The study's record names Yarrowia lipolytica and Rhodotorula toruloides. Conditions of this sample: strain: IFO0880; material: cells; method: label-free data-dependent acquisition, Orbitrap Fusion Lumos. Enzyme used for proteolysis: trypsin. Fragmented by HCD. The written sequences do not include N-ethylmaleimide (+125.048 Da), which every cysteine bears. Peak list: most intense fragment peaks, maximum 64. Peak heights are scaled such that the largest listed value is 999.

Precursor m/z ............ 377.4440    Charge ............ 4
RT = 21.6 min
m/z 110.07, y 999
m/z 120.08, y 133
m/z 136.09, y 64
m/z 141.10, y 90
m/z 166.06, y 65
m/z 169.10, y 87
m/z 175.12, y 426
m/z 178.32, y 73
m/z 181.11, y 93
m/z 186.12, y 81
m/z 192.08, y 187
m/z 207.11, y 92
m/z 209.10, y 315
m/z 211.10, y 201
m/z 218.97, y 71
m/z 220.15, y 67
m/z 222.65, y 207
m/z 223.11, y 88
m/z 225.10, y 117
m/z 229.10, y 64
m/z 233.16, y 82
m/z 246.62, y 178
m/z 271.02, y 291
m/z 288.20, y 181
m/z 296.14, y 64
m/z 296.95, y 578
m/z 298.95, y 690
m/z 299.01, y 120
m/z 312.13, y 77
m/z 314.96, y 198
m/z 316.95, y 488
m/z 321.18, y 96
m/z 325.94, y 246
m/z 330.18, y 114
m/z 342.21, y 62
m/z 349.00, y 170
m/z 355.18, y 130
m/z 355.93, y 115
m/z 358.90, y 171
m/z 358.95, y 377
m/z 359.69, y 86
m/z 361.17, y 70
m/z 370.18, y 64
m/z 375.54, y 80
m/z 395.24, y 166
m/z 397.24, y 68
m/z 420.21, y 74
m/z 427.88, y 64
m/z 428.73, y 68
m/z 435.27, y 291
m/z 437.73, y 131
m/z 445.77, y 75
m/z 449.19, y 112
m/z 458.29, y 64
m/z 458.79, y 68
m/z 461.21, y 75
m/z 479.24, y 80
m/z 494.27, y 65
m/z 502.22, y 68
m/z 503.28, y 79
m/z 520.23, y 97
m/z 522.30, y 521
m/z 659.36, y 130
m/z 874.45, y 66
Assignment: AHSSHLTNHSFLR - 99%
Modifications: none
Elemental formula: C65H99N23O19
Monoisotopic mass: 1505.7488 Da
Precursor error: -1.2 ppm
Matched intensity: 40%
Cleavages seen: 10 of 12
Order not shown by the fragments: T7-N8
Explained peaks:
- imm(H), 110.07
- y4+, 522.30
- y1+, 175.12
- b2+, 209.10
- y3+, 435.27
- y2+, 288.20
- imm(F), 120.08
- y7++, 437.73
- y5+, 659.36
- y5++, 330.18
- internal HSSH, 449.19
- b5+, 520.23
- y5-H2O++, 321.18
- a2+, 181.11
- y12++++, 359.69
- y9+++, 375.54
- y12+++, 479.24
- internal HSS, 312.13
- y7-H2O++, 428.73
- b5-H2O+, 502.22
- y7+, 874.45
- y8++, 494.27